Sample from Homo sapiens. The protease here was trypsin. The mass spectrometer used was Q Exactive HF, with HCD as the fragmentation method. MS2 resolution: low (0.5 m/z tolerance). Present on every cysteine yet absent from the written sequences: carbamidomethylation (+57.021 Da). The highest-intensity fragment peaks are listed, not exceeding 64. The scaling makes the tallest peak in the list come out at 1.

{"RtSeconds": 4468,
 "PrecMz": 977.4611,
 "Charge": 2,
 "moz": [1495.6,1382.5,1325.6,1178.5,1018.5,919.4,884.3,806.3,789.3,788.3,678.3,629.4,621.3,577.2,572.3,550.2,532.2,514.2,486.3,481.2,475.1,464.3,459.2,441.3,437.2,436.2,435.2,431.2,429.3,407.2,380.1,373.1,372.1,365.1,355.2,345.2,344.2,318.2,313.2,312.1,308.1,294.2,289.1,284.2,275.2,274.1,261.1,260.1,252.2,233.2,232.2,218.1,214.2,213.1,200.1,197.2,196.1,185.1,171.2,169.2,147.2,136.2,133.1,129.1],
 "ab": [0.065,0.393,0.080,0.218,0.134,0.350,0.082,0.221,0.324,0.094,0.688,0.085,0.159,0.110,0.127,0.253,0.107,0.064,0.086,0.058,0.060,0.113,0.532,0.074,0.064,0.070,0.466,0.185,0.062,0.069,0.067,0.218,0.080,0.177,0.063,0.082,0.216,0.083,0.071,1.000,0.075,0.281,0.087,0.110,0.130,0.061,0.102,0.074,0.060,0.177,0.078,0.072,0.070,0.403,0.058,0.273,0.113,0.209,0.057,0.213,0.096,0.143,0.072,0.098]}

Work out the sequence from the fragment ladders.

A precursor at m/z 977.4611 with charge 2+ means a neutral mass of 1952.908 Da.

y series, read from the C-terminus, beginning at water plus a proton (19.018):
y1 147.2: +128.2 = K/Q
y2 218.1: +70.9 = A
y3 275.2: +57.1 = G
y4 435.2: +160.0 = C(+57.02)
y5 550.2: +115.0 = D
y6 621.3: +71.1 = A
y7 678.3: +57.0 = G
y8 806.3: +128.0 = K/Q
y9 919.4: +113.1 = L/I
y10 1018.5: +99.1 = V
y11 1178.5: +160.0 = C(+57.02)
y12 1325.6: +147.1 = F
y13 1382.5: +56.9 = G
y14 1495.6: +113.1 = L/I
Interval from the last y ion to the full peptide (MH+): 458.3 = a gap, left open

Series: b; read from: N-terminus; start: a proton (1.007):
b2 213.1: +212.1 = a mass that would fit D + P, or L/I + V
b3 312.1: +99.0 = V
b4 459.2: +147.1 = F
b5 572.3: +113.1 = L/I
b6 629.4: +57.1 = G

So far the sequence reads {212.1}VFLGFCVL(K/Q)GADCGA(K/Q), with masses in place of the unread parts. Leu and Ile weigh the same, so both are written L.

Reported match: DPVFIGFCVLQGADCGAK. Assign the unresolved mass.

212.1 Da is DP, whose residues add up to 212.080.
The peptide's calculated mass is 1952.912 Da.

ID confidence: 0.99
Peaks accounted for: 147.2 y1, 218.1 y2, 275.2 y3, 435.2 y4, 550.2 y5, 621.3 y6, 678.3 y7, 806.3 y8, 919.4 y9, 1018.5 y10, 1178.5 y11, 1325.6 y12, 1382.5 y13, 1495.6 y14, 213.1 b2, 312.1 b3, 459.2 b4, 572.3 b5, 629.4 b6, 129.1 y1-H2O, 200.1 y2-H2O, 532.2 y5-H2O, 788.3 y8-H2O, 789.3 y8-NH3, 196.1 b2-NH3, 294.2 b3-H2O, 441.3 b4-H2O, 185.1 a2, 284.2 a3, 431.2 a4, 436.2 y4 M+1